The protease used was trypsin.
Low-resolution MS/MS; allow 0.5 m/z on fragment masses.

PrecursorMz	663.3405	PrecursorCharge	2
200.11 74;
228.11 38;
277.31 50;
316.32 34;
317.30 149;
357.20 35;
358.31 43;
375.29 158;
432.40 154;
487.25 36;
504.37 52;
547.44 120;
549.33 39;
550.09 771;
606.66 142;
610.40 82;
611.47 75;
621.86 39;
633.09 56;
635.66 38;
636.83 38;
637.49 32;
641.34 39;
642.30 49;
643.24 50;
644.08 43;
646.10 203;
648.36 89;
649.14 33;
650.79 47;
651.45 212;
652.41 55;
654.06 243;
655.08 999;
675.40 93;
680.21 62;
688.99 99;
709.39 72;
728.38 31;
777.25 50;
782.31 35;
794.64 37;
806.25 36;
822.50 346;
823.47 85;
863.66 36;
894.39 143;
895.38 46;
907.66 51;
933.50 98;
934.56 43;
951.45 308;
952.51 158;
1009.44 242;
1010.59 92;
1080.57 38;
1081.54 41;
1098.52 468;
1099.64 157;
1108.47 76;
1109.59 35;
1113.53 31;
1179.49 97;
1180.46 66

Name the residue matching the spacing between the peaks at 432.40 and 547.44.
The two peaks differ by 115.04; this matches aspartate (D), residue mass 115.03.

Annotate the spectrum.
550.09 [y9 2+], 1098.52 [y9], 822.50 [y7], 951.45 [y8], 1009.44 [b8], 651.45 [b5], 375.29 [b3], 952.51 [y8 13C], 1099.64 [y9 13C], 432.40 [y4], 317.30 [y3], 894.39 [b7], 606.66 [y10 2+], 547.44 [y5], 933.50 [y8-H2O], 1179.49 [b10], 675.40 [y6], 1010.59 [b8 13C], 823.47 [y7 13C], 1108.47 [b9], 1180.46 [b10 13C], 652.41 [b5 13C], 504.37 [b4], 895.38 [b7 13C], 358.31 [b3-NH3], 1081.54 [y9-NH3], 228.11 [b2], 487.25 [b4-NH3], 1109.59 [b9 13C], 357.20 [b3-H2O]

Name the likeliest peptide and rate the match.
NLFEFKDDVAK
Confidence: secure, 99%